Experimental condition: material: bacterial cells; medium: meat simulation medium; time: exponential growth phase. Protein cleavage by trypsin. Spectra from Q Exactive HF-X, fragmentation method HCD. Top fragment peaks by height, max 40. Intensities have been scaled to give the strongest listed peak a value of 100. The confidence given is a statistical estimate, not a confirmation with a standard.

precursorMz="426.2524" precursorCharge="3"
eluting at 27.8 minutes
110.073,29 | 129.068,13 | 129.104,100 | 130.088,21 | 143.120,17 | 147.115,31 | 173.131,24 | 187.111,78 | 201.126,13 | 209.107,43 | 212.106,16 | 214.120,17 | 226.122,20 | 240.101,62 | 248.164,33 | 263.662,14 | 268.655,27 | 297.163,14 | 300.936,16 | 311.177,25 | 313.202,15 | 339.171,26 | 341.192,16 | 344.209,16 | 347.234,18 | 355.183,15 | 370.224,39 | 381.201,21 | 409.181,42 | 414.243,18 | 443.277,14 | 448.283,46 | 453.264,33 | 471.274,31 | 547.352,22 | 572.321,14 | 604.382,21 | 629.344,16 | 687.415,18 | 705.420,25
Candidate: RGVGTTGTVTVTK (0.99)
PTMs: none; Elemental formula: C53H97N17O19; Calculated monoisotopic mass: 1275.7147 Da; Precursor mass error: +16.2 ppm; Share of listed intensity explained: 47%; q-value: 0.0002; Protein match: 33 kDa chaperonin (hslO, A0A1D2KFB8); Species: Brochothrix thermosphacta
Matched peaks: y1 (147.115), y2 (248.164), y3 (347.234), y4 (448.283), y5 (547.352), y7 (705.420), b3 (313.202), b4 (370.224), b5 (471.274), b6 (572.321), b7 (629.344), y1-18 (129.104), y1-17 (130.088), y7-18 (687.415), y7-18^2 (344.209), b5-18 (453.264), a5 (443.277), internal GVG (214.120)